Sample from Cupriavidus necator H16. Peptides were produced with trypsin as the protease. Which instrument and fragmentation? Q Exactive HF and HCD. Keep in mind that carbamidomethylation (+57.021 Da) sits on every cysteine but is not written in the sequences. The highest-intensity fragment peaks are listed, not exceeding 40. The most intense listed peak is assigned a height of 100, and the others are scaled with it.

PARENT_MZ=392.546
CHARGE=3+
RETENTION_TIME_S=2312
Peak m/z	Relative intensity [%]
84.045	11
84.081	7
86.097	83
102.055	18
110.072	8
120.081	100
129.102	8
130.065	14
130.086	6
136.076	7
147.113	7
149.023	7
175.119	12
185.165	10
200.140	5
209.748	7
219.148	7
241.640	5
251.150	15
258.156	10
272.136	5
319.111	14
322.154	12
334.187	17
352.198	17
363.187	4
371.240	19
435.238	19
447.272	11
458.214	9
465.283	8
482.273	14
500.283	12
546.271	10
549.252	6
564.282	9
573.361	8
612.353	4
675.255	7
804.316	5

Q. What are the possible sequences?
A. {"LHTIFELM(+15.99)R": "secure, 99%"}

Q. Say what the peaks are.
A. imm(E-18) at 84.045; imm(L/I) at 86.097; imm(E) at 102.055; imm(H) at 110.072; imm(F) at 120.081; y1 at 175.119; b2 at 251.150; y2-64 at 258.156; y2 at 322.154; b3-18 at 334.187; b3 at 352.198; y3-64 at 371.240; y3 at 435.238; b4-18 at 447.272; b4 at 465.283; y4-64 at 500.283; y4-18 at 546.271; y4 at 564.282; b5 at 612.353

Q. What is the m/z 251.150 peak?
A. m/z 251.150 is assigned as b2, that is, the first 2 residues (LH), charge 1+.

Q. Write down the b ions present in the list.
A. b2, b3, b4 and b5.